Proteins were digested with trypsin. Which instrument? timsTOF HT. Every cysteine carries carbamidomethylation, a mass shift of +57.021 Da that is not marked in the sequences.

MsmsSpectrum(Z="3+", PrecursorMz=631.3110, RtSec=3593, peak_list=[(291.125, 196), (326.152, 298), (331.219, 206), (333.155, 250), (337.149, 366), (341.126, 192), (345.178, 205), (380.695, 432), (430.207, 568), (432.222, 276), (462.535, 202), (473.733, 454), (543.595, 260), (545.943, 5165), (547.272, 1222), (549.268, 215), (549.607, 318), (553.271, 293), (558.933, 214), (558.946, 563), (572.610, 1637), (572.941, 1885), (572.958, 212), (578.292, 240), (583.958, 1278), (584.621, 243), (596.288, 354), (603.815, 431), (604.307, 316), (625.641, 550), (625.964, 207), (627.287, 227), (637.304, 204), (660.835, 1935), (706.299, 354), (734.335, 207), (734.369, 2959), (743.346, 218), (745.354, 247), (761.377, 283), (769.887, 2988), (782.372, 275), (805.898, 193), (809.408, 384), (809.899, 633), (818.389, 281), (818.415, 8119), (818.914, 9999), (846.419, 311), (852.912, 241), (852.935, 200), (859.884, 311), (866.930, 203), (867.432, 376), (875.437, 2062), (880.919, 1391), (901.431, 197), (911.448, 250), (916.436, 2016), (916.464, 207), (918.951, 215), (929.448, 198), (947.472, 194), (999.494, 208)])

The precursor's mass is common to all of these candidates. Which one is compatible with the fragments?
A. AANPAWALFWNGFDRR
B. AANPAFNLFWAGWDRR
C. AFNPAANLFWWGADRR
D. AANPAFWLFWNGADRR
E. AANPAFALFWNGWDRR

Option B, AANPAFNLFWAGWDRR. How many b and y ions match? 6 for A, 11 for B, 8 for C, 6 for D and 7 for E.

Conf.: 0.99
Annotation: y(2) = 331.219 | y(5)(2+) = 345.178 | y(6)(2+) = 380.695 | y(7)(2+) = 473.733 | y(8)(2+) = 547.272 | y(9)(2+) = 603.815 | y(10)(2+) = 660.835 | y(11)(2+) = 734.369 | y(12)(2+) = 769.887 | y(13)(2+) = 818.415 | y(13)(3+) = 545.943 | y(14)(2+) = 875.437 | y(14)(3+) = 583.958 | y(12)-NH3(2+) = 761.377 | y(13)-H2O(2+) = 809.408 | y(13)-NH3(2+) = 809.899 | y(14)-NH3(2+) = 866.930 | b(4)-NH3 = 337.149 | b(9)-NH3 = 929.448 | p-NH3(3+) = 625.641 | int AFN = 333.155 | int NPAF = 430.207 | y(13)(2+)+i = 818.914 | y(14)-NH3(2+)+i = 867.432